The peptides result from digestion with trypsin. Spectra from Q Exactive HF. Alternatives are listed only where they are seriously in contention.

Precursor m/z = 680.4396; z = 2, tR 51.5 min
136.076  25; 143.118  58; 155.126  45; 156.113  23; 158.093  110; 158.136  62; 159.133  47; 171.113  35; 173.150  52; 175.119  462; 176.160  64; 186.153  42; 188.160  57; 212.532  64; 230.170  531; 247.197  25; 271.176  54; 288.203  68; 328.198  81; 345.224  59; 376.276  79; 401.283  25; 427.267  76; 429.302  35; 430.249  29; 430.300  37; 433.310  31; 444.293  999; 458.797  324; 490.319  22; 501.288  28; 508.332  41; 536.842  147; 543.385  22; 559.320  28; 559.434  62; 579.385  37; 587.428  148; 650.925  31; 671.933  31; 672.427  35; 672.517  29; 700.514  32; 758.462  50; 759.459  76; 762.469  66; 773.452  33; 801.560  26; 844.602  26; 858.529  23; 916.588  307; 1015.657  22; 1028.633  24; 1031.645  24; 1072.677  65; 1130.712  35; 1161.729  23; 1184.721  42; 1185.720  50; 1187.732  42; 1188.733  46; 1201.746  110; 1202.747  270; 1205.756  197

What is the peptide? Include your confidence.
(+229.16)-K(+229.16)LTDVGIR
Estimated confidence: firm

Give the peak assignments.
int GI-CO at 143.118; y1-NH3 at 158.093; int GI at 171.113; y1 at 175.119; tag ion at 230.170; y2-NH3 at 271.176; y2 at 288.203; y3-NH3 at 328.198; y3 at 345.224; y4-NH3 at 427.267; y4 at 444.293; b4^2 at 458.797; b5^2 at 508.332; b6^2 at 536.842; y5 at 559.320; a1 at 559.434; b1 at 587.428; parent-NH3^2 at 671.933; a2 at 672.517; b2 at 700.514; y7 at 773.452; b3 at 801.560; b4 at 916.588; b5 at 1015.657; b6 at 1072.677

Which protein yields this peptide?
Long-chain specific acyl-CoA dehydrogenase, mitochondrial (Acadl, P51174), residues 43 to 50.

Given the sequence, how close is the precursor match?
That is an error of -0.4 ppm, since the calculated m/z is 680.4398.

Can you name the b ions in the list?
b1, b2, b3, b4, b5 and b6.

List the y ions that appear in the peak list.
y1, y2, y3, y4, y5 and y7.